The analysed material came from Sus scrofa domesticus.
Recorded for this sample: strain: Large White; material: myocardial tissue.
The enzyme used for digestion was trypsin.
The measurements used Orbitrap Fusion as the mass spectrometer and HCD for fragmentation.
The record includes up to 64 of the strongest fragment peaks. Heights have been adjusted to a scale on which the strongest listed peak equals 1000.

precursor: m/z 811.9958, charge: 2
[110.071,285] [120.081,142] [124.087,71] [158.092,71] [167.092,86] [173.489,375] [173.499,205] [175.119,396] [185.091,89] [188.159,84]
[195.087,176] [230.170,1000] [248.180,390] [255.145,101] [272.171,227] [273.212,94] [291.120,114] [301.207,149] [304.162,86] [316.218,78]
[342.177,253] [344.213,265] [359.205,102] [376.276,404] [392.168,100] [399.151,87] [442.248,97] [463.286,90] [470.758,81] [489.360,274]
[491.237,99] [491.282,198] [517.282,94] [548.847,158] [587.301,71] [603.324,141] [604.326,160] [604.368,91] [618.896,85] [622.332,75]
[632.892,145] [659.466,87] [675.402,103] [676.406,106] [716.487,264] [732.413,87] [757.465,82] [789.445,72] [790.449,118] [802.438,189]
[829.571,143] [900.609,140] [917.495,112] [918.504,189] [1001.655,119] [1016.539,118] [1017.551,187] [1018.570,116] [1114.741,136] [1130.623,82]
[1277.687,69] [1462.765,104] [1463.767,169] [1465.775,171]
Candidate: HGNTVLTALGGILK(tmt) (confidence 99%)
Elemental formula: C70[13C]4H128N19[15N]O20; Calculated monoisotopic mass: 1621.9718 Da; Mass error: +3.2 ppm; Matched intensity: 36%; Measured neutral mass: 1621.977 Da
Fragment assignments:
cleaved tag	230.170
y(1)	376.276
imm. H	110.071
y(2)	489.360
y(5)	716.487
b(2)	195.087
b(6)-H2O	604.326
y(6)	829.571
y(7)	900.609
y(9)	1114.741
y(8)	1001.655
b(3)-H2O	291.120
b(4)-H2O	392.168
b(5)-H2O	491.237
y(4)	659.466
a(2)	167.092
b(6)	622.332